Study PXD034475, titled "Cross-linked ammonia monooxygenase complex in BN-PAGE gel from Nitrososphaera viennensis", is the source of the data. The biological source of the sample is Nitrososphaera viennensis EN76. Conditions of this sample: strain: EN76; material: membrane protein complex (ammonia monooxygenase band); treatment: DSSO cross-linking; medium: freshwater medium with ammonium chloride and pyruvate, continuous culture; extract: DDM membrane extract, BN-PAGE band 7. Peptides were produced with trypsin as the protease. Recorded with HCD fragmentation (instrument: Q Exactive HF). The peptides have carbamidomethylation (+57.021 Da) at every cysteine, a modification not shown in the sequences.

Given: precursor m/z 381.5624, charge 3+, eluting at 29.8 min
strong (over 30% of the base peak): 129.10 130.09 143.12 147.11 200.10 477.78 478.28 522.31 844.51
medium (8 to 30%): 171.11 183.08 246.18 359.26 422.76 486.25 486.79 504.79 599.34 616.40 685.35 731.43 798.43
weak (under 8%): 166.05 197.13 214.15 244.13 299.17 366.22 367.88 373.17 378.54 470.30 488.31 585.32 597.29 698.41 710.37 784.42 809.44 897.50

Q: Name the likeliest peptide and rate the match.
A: VAQLDKEIVK (confidence 0.99)

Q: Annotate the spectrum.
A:
* 147.11 = y1
* 246.18 = y2
* 359.26 = y3
* 488.31 = y4
* 616.40 = y5
* 731.43 = y6
* 366.22 = y6 2+
* 844.51 = y7
* 422.76 = y7 2+
* 486.79 = y8 2+
* 522.31 = y9 2+
* 171.11 = b2
* 299.17 = b3
* 784.42 = b7
* 897.50 = b8
* 129.10 = y1-H2O
* 130.09 = y1-NH3
* 470.30 = y4-H2O
* 477.78 = y8-H2O 2+
* 478.28 = y8-NH3 2+
* 143.12 = a2
* 200.10 = int. AQ
* 244.13 = int. DK
* 373.17 = int. DKE
* 486.25 = int. LDKE

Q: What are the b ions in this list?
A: b2, b3, b7 and b8.

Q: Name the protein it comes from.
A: A-type ATP synthase subunit I (atpI, A0A060HN12), residues 250 to 259.

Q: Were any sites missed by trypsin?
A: 1, after K6.

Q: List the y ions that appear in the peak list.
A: y1, y2, y3, y4, y5, y6, y7, y8 and y9.